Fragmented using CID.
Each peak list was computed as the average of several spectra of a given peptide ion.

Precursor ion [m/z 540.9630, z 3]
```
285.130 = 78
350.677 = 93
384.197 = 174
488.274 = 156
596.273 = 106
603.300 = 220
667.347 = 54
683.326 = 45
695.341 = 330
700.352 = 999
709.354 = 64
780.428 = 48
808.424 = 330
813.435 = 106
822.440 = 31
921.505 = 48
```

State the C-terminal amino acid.
Arginine, i.e. R.

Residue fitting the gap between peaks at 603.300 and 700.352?
Spacing 97.052 -> proline (P), residue mass 97.053.

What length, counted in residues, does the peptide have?
14 residues in total.

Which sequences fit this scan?
  FHVPDVLLPDLEAR (99%)

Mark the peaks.
700.352 y6 | 808.424 b7 | 695.341 b6 | 603.300 y5 | 384.197 b3 | 488.274 y4 | 596.273 b5 | 813.435 y7 | 350.677 y6++ | 285.130 b2 | 667.347 a6 | 921.505 b8 | 780.428 a7 | 683.326 y6-NH3

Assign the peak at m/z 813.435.
Ion y7 is the peak at m/z 813.435: the last 7 residues (LPDLEAR), charge 1+.

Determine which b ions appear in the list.
b2, b3, b5, b6, b7 and b8.